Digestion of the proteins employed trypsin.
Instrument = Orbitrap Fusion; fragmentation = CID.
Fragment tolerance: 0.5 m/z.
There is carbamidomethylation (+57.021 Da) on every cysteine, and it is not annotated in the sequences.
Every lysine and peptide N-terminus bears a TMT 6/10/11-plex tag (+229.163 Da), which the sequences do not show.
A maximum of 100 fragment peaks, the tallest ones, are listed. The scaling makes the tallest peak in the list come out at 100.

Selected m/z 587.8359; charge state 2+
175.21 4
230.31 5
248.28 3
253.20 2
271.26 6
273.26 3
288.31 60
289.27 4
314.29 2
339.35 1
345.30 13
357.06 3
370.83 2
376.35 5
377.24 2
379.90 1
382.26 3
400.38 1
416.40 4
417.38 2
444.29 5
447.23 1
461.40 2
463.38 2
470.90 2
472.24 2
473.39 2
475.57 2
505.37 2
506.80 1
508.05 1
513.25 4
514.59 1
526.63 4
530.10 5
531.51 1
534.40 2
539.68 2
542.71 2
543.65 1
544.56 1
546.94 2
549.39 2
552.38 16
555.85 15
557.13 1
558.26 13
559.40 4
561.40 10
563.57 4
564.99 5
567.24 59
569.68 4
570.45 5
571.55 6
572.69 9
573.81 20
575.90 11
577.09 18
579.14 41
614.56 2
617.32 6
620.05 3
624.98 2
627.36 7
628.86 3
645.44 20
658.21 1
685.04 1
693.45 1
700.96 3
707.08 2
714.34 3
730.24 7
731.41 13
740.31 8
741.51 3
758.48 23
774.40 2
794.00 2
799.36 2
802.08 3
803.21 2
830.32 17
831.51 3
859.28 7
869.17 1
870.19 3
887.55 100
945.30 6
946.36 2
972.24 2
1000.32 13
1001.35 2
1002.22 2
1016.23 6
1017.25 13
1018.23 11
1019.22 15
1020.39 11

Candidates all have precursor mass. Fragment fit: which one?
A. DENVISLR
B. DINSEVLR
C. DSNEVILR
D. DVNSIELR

Chosen: D (DVNSIELR). Matched ions (b and y): 7 for A, 7 for B, 7 for C and 14 for D.

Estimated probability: 99%
Annotated peaks:
887.55	b6
288.31	y2
579.14	precursor-H2O^2
758.48	b5
645.44	b4
345.30	b1
731.41	y6
558.26	b3
627.36	b4-H2O
271.26	y2-NH3
444.29	b2
175.21	y1
416.40	a2
559.40	b3 isotope
714.34	y6-NH3